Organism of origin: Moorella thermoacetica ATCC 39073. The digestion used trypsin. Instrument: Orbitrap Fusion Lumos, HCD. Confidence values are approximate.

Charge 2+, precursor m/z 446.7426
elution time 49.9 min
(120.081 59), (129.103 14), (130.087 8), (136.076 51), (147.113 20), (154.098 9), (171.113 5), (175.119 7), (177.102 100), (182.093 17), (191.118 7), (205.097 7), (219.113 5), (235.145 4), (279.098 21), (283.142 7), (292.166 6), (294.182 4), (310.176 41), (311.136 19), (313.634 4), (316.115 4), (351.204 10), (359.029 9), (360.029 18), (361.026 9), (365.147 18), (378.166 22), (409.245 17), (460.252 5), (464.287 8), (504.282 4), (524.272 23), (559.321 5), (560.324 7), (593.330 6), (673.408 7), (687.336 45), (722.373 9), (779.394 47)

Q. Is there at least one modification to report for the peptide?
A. Negative.

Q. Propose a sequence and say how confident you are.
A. LGEELGFK, 0.99

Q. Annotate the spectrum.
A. y(1) 147.11; y(2) 294.18; y(3) 351.20; y(4) 464.29; y(5) 593.33; y(6) 722.37; y(7) 779.39; b(2) 171.11; y(1)-H2O 129.10; y(1)-NH3 130.09; b(5)-H2O 524.27; internal GEE 316.12; imm. F 120.08

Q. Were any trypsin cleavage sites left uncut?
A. There are none.

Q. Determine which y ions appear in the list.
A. y1, y2, y3, y4, y5, y6 and y7.